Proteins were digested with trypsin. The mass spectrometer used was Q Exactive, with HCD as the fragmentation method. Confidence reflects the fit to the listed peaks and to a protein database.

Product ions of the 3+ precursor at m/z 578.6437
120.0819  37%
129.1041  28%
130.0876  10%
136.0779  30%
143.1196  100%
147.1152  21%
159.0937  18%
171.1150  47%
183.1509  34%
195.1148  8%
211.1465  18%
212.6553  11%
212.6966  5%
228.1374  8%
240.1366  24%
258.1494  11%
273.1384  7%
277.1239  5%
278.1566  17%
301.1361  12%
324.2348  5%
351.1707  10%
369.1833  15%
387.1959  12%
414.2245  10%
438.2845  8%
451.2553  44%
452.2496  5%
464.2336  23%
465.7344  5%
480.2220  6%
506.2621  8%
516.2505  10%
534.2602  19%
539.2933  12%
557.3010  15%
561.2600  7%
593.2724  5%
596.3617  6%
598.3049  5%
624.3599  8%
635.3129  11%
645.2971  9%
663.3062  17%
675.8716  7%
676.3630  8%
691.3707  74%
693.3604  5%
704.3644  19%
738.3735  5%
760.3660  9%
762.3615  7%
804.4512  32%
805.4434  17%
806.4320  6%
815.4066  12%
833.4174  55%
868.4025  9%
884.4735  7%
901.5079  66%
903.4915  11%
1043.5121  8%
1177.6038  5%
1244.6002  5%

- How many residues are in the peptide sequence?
  It has 14 residues.

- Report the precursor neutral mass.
  The value is 1732.909 Da, the product of (m/z − 1.00728) and 3.

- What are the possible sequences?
  AVEKEFEPLLNWMK (confidence 99%)

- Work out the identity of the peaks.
  143.1196	a2
691.3707	y5
901.5079	y7
833.4174	b7
171.1150	b2
451.2553	y7^2+
120.0819	immonium F
183.1509	int(PL-CO)
804.4512	y6
129.1041	y1-H2O
240.1366	int(EK-H2O)
464.2336	y3
147.1152	y1
534.2602	int(EKEF)
704.3644	b6
211.1465	int(PL)
159.0937	immonium W
278.1566	y2
557.3010	b5
539.2933	b5-H2O
815.4066	b7-H2O
258.1494	int(EK)
130.0876	y1-NH3
624.3599	int(PLLNW)
228.1374	int(LN)
561.2600	y4-NH3
884.4735	y7-NH3
324.2348	int(PLL)
1177.6038	y9
277.1239	int(EF)
465.7344	b8^2+

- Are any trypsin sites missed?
  Yes: after K4 (1 in all).

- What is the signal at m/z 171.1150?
  The peak at m/z 171.1150 comes from b2, that is, the first 2 residues (AV), charge 1+.

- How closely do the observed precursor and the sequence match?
  The expected m/z is 578.6359, making the error +13.5 ppm.